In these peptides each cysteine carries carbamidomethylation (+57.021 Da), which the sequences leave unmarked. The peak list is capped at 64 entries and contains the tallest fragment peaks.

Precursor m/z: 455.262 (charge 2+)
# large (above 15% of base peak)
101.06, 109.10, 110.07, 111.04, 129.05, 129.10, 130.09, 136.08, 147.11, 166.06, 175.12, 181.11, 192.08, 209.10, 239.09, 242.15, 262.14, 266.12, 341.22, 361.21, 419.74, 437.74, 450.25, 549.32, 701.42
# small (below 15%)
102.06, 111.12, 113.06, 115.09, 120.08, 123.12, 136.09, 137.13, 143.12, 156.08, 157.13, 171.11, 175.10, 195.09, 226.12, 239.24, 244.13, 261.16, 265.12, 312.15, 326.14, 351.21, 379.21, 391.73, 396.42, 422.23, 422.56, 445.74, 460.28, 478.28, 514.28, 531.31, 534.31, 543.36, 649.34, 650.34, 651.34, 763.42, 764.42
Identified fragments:
y1 +K	147.11
y2 +D	262.14
y3 +V	361.21
y4 +V	460.28
y5 +A	531.31
y7 +GI	701.42
y7^2	351.21
y8^2 +H	419.74
b2 +AH	209.10
b3 +G	266.12
b4 +I	379.21
b5 +A	450.25
b6 +V	549.32
y1-H2O	129.10
y1-NH3	130.09
y2-H2O	244.13
a2	181.11
internal GI-CO	143.12
internal GI	171.11
internal HG	195.09
internal GIA	242.15
internal GIAV	341.22
imm. H	110.07
Possible peptides:
1) AHGIAVVDK (confident)
Chemical formula: C40H68N12O12; Calculated mass: 908.5080 Da; Backbone bonds with an ion: 8 of 8; Protein's organism: Burkholderia thailandensis; Precursor neutral mass: 908.509 Da

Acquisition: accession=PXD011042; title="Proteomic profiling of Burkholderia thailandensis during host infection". Species in the dataset: Homo sapiens and Burkholderia thailandensis. Protease for the digest: trypsin. Which instrument? Q Exactive.